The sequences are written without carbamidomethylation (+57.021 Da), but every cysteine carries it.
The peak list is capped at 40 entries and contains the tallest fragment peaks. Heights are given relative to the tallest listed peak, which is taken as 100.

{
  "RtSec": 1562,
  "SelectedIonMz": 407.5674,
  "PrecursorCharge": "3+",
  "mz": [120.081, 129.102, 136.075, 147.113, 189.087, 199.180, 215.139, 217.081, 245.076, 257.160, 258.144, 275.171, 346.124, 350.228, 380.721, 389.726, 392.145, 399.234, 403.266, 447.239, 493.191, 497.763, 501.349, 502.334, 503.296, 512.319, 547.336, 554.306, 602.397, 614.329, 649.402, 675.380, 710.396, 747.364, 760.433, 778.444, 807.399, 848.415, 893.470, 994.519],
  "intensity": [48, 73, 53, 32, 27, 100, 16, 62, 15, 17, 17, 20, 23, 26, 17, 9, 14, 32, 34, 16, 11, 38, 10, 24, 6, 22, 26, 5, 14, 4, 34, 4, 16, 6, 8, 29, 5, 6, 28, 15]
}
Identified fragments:
147.113,y1 +K
275.171,y2 +Q
403.266,y3 +K
502.334,y4 +V
649.402,y5 +F
778.444,y6 +E
389.726,y6^2+
893.470,y7 +D
447.239,y7^2+
994.519,y8 +T
497.763,y8^2+
554.306,y9^2+ +I
129.102,y1-H2O
257.160,y2-H2O
258.144,y2-NH3
760.433,y6-H2O
380.721,y6-H2O^2+
199.180,a2
189.087,internal TD-CO
215.139,internal IT
217.081,internal TD
245.076,internal DE
346.124,internal TDE
392.145,internal DEF
493.191,internal TDEF
503.296,internal FVKQ
120.081,imm(F)
Matches:
1. LITDEFVKQK (very strong, 99%)
Mods: none
Theoretical neutral mass: 1219.6812 Da
Error: -0.7 ppm
Matched intensity: 77%
Backbone bonds with an ion: 9 of 9
Order not fixed by the main ion series: none

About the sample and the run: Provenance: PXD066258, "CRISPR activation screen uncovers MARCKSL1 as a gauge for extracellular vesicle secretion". Sample origin: Homo sapiens. Digest: trypsin. Peptides were fragmented with HCD.